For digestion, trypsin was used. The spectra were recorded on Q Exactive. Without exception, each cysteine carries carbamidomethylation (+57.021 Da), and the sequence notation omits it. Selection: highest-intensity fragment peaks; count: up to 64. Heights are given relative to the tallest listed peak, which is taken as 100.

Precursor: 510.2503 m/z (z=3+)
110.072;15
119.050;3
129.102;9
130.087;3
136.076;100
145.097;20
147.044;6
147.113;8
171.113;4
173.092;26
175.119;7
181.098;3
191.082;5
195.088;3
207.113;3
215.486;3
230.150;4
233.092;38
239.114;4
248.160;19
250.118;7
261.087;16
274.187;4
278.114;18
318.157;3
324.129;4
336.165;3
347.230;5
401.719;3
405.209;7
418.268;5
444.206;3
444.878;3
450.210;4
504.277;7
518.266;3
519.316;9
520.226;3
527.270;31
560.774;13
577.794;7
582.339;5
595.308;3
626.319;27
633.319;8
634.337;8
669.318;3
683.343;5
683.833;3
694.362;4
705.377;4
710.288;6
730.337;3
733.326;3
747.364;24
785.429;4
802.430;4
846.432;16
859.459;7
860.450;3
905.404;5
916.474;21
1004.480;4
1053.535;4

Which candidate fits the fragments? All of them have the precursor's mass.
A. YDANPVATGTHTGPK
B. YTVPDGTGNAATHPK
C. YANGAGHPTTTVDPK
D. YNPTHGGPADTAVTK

D - YNPTHGGPADTAVTK.

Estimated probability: 99%
Peak annotations: 147.113: y1; 248.160: y2; 347.230: y3; 418.268: y4; 519.316: y5; 634.337: y6; 705.377: y7; 802.430: y8; 401.719: y8^2+; 859.459: y9; 916.474: y10; 1053.535: y11; 527.270: y11^2+; 577.794: y12^2+; 626.319: y13^2+; 683.343: y14^2+; 278.114: b2; 129.102: y1-H2O; 130.087: y1-NH3; 230.150: y2-H2O; 518.266: y11-H2O^2+; 261.087: b2-NH3; 710.288: b7-NH3; 250.118: a2; 171.113: internal-AV; 195.088: internal-HG; 239.114: internal-TH; 318.157: internal-PTH-H2O; 336.165: internal-PTH; 450.210: internal-NPTH; 110.072: Imm-H; 136.076: Imm-Y
Another precursor seems to contribute: TAVNEVTER/2 at m/z 509.76, with 173.092: b2; 175.119: y1; 405.209: y3; 504.277: y4; 633.319: y5; 747.364: y6; 846.432: y7